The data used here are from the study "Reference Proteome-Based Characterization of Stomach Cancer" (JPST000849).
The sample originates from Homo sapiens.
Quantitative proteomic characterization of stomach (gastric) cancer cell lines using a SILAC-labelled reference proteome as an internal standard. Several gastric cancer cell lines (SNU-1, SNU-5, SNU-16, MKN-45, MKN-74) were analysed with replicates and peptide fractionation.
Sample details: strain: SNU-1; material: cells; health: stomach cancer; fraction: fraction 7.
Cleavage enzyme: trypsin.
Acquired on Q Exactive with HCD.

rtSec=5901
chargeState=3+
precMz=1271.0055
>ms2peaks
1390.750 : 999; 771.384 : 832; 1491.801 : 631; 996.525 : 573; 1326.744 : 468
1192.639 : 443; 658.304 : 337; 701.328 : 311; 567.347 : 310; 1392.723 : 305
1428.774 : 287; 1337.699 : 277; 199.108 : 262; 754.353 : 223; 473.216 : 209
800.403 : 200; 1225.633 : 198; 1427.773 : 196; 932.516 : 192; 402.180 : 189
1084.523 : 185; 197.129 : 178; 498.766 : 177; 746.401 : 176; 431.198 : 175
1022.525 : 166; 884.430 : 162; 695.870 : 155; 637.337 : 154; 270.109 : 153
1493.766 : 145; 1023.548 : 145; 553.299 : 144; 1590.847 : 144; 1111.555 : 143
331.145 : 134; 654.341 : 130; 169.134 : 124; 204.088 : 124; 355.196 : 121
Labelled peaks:
701.328  y6
800.403  y7 +V
996.525  y9 +PV
498.766  y9^2
1192.639  y11 +PV
1390.750  y13 +PT
695.870  y13^2
1491.801  y14 +T
746.401  y14^2
1590.847  y15 +V
1022.525  y20^2
331.145  b3 +AMQ
402.180  b4 +A
473.216  b5 +A
658.304  b7 +GQ
771.384  b8 +I
1111.555  b12
1337.699  b14 +LL
637.337  y6-CH4SO
1326.744  y13-CH4SO
1427.773  y28-H2O^2
754.353  b8-NH3
169.134  internal-PV-CO
197.129  internal-PV
199.108  internal-PT
270.109  internal-PDG
431.198  internal-PTMT
553.299  internal-PDGLAV
567.347  internal-PATALL
Leading candidate: AMQAAGQIPATALLPTMTPDGLAVTPTPVPVVGSQM[Oxidation]TR[Label:13C(6)], 0.90
Molecular formula: C159[13C]6H278N44O52S3
Calculated monoisotopic mass: 3809.9825 Da
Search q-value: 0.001
Source protein: Splicing factor U2AF 65 kDa subunit (U2AF2, P26368)
Organism: Homo sapiens
Observed mass: 3809.995 Da
Order not fixed by the main ion series: A1-Q3, G6-Q7, P9-A12, P15-T18, P19-A23, P26-T27, P28-V29, P30-V31, G33-R38